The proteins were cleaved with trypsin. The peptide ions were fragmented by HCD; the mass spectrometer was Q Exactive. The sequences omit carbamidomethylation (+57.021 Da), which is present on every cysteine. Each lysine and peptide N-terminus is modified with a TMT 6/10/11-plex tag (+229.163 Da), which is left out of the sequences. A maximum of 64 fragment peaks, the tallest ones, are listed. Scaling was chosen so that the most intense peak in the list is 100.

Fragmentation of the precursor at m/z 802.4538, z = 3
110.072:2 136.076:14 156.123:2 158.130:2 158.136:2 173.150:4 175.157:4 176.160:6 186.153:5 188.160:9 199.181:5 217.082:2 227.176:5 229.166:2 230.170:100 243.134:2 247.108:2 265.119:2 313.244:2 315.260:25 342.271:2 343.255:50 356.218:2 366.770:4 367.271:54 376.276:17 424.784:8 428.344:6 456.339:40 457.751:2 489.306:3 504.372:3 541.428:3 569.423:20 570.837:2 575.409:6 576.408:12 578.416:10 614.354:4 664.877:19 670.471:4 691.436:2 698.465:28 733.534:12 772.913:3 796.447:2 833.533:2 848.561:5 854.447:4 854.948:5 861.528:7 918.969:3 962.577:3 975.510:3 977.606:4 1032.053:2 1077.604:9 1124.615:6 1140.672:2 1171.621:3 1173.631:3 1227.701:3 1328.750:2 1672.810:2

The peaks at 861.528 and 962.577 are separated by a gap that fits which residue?
The match is threonine (T): gap 101.049, residue mass 101.048.

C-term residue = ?
K, lysine.

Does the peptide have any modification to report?
No modification to report.

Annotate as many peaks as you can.
376.276: y1 +K, 733.534: y2 +K, 367.271: y2++, 848.561: y3 +D, 424.784: y3++, 977.606: y4 +E, 489.306: y4++, 1140.672: y5 +Y, 570.837: y5++, 1227.701: y6 +S, 614.354: y6++, 1328.750: y7 +T, 664.877: y7++, 772.913: y9++ +TD, 854.447: y10++ +Y, 918.969: y11++ +E, 975.510: y12++ +L, 1032.053: y13++ +L, 343.255: b1 +L, 456.339: b2 +L, 569.423: b3 +L, 698.465: b4 +E, 861.528: b5 +Y, 962.577: b6 +T, 1077.604: b7 +D, 1672.810: b12, 315.260: a1, 428.344: a2, 541.428: a3, 670.471: a4, 833.533: a5, 796.447: parent-H2O+++, 199.181: LL-CO internal, 217.082: TD internal, 227.176: LL internal, 243.134: LE internal, 247.108: YT-H2O internal, 265.119: YT internal, 356.218: LLE internal, 136.076: imm Y, 230.170: whole tag, 854.948: y10++ M+1

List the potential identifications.
LLLEYTDTSYEDKK
Certainty: very strong, 99%

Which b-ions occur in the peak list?
b1, b2, b3, b4, b5, b6, b7 and b12.